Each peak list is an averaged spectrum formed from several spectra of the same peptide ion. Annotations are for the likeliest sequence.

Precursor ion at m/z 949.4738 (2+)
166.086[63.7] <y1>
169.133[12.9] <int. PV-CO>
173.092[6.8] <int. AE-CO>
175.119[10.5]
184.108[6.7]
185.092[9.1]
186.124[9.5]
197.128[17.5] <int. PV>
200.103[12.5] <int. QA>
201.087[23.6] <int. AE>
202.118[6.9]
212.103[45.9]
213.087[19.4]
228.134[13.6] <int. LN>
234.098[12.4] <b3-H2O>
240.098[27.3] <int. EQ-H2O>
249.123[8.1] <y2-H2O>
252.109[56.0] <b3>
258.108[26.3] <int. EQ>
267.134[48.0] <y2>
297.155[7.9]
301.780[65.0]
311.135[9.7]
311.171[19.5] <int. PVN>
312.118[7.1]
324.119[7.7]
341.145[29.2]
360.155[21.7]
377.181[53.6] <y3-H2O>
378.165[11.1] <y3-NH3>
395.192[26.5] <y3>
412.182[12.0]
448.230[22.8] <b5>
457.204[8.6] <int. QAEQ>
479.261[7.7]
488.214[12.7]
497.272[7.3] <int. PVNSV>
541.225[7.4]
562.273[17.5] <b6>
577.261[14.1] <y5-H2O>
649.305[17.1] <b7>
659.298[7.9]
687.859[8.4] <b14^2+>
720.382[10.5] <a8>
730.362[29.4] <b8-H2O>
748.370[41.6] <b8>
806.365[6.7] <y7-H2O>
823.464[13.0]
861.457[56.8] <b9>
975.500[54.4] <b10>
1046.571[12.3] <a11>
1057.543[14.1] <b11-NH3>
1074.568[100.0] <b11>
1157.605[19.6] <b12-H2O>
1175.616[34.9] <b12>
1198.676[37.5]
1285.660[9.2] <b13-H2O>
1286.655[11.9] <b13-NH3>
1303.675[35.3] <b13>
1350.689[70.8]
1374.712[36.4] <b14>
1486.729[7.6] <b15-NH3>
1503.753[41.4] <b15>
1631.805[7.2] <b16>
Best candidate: GGHPVNSVLNVTQAEQTF
Chance of being right: 0.99
Formula: C82H128N24O28 | Calculated mass: 1896.9330 Da | Intensity explained: 71% | Protein: Aminopeptidase N (pepN, P04825) | Residues whose order the peaks leave open: G1-H3, P4-V5

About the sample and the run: Sample from Escherichia coli. The technique used to fragment the peptides was HCD.